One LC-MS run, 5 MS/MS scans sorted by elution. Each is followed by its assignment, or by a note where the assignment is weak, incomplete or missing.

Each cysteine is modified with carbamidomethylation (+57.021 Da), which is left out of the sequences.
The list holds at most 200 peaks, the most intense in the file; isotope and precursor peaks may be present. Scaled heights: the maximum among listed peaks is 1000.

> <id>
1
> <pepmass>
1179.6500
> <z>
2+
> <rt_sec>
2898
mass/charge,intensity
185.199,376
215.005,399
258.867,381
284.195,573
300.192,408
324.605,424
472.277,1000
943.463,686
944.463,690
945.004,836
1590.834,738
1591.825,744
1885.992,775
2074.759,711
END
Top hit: GILVSPTVHGNLLIGPDAMPVEK isolated at M+1
Confidence: 60%
Neutral mass: 2357.285 Da (M+1 peak)
Annotated peaks:
284.195,b3
300.192,internal-LVS
472.277,y4
943.463,y9
944.463,y9 13C
1590.834,y15
1591.825,y15 13C
1885.992,b19

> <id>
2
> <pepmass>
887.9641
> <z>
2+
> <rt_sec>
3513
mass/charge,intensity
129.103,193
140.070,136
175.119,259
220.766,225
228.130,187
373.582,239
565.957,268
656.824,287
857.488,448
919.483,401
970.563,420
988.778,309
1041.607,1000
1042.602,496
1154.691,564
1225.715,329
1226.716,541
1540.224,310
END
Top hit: SM(ox)DQAALALGEIIGAAAR isolated at M+1
Confidence: 90%
Mods: oxidation on M2
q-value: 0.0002
Protein: Transketolase, C-terminal domain protein (HMP0721_0061, E6MDH9)
Location: 82-99
Organism: Pseudoramibacter alactolyticus
Neutral mass: 1773.914 Da (M+1 peak)
Order not fixed by the main ion series: S1-A5, G10-A17
Annotated peaks:
175.119,y1
857.488,y9
970.563,y10
1041.607,y11
1042.602,y11 13C
1154.691,y12
1225.715,y13
1226.716,y13 13C

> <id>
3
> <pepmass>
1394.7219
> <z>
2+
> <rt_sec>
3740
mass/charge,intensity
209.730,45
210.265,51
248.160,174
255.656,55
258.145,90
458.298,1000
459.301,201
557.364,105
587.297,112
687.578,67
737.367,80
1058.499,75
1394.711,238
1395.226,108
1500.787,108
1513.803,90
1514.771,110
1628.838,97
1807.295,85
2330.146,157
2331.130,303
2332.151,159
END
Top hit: SGLLDTIEDNTKLLDECDVVVPITK isolated at M+1
Confidence: 90%
Mods: only the fixed ones
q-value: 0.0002
Protein: Putative glycolate oxidase, subunit GlcD (HMP0721_1530, E6MHP5)
Location: 337-361
Organism: Pseudoramibacter alactolyticus
Neutral mass: 2787.429 Da (M+1 peak)
Order not fixed by the main ion series: S1-L3, L4-T6, I7-N10, T11-K12, E16-V20, P22-I23, T24-K25
Annotated peaks:
248.160,y2
258.145,b3
458.298,y4
459.301,y4 13C
557.364,y5
587.297,b6
1058.499,b10
1500.787,y13
1513.803,b14
1628.838,b15
2330.146,b21

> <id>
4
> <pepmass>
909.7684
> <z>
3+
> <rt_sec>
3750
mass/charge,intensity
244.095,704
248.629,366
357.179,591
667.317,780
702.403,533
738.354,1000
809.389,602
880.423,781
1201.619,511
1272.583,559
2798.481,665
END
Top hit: N(deam)GALLCVSPTEEIANEFAAAGAYSNR isolated at M+1
Confidence: 90%
Mods: deamidation on N1
Protein: Aminotransferase, class I/II (HMP0721_0559, E6MEX6)
Location: 274-299
Organism: Pseudoramibacter alactolyticus
Neutral mass: 2726.283 Da (M+1 peak)
Order not fixed by the main ion series: N1-A3, L5-E12, I13-F17, G21-R26
Annotated peaks:
244.095,b3
357.179,b4
667.317,y6
738.354,y7
809.389,y8
880.423,y9
1272.583,b12

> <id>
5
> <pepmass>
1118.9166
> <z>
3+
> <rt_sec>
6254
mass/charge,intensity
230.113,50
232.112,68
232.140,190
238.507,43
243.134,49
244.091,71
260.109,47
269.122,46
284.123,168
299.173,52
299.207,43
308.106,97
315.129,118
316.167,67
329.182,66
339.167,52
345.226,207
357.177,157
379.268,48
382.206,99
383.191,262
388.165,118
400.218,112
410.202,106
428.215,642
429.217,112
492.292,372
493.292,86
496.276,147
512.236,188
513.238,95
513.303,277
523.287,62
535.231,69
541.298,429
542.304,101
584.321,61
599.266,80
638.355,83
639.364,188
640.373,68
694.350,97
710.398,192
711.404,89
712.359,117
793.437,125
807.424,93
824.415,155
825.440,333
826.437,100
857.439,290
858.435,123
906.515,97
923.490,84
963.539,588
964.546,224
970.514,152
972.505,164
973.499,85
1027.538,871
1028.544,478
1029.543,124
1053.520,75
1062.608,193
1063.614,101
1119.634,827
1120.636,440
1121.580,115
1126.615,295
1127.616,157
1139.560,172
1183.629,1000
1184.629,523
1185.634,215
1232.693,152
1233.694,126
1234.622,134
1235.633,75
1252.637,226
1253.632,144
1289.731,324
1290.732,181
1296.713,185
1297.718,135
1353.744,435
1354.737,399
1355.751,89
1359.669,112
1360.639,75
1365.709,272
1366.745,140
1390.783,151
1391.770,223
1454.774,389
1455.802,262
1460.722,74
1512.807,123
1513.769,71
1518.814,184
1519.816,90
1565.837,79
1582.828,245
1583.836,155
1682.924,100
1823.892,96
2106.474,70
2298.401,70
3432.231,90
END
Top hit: AIGGELPGEVESLLFCVQTGIGVGIM(ox)AFFLGR isolated at M+1
Confidence: 99%
Mods: oxidation on M26
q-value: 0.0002
Protein: Cobalt transport protein CbiN (cbiN, E6MI82)
Location: 61-92
Organism: Pseudoramibacter alactolyticus
Neutral mass: 3353.728 Da (M+1 peak)
Order not fixed by the main ion series: A1-G4, G8-E9, E11-S12, C16-V17, G31-R32
Annotated peaks:
230.113,internal-QT
232.112,internal-CV-CO
232.140,y2
243.134,internal-EL
244.091,internal-GGE
260.109,internal-CV
284.123,internal-PGE
299.173,b4
308.106,internal-FC
329.182,internal-VQT
345.226,y3
357.177,internal-IGGE
383.191,internal-PGEV
388.165,internal-CVQ
400.218,a5
410.202,b5-H2O
428.215,b5
429.217,b5 13C
492.292,y4
493.292,y4 13C
512.236,internal-PGEVE
513.238,internal-PGEVE 13C
513.303,a6
523.287,b6-H2O
535.231,internal-FCVQ
541.298,b6
542.304,b6 13C
599.266,internal-PGEVES
638.355,b7
639.364,y5
640.373,y5 13C
710.398,y6
711.404,y6 13C
793.437,y7-CH4SO
824.415,b9
857.439,y7
858.435,y7 13C
906.515,y8-CH4SO
923.490,b10
963.539,y9-CH4SO
964.546,y9-CH4SO 13C
970.514,y8
1027.538,y9
1028.544,y9 13C
1029.543,y9 13C2
1062.608,y10-CH4SO
1063.614,y10-CH4SO 13C
1119.634,y11-CH4SO
1120.636,y11-CH4SO 13C
1126.615,y10
1127.616,y10 13C
1139.560,b12
1183.629,y11
1184.629,y11 13C
1185.634,y11 13C2
1234.622,b13-H2O
1235.633,b13-H2O 13C
1252.637,b13
1253.632,b13 13C
1289.731,y13-CH4SO
1290.732,y13-CH4SO 13C
1296.713,y12
1297.718,y12 13C
1353.744,y13
1354.737,y13 13C
1355.751,y13 13C2
1365.709,b14
1390.783,y14-CH4SO
1454.774,y14
1512.807,b15
1565.837,y15-NH3
1582.828,y15
1583.836,y15 13C

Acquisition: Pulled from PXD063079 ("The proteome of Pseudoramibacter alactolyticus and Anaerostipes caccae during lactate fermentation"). Species listed for the study: Anaerostipes caccae and Pseudoramibacter alactolyticus. Recorded for this sample: material: cells; time: mid-exponential phase. For digestion, trypsin was used. Setup: Q Exactive, HCD.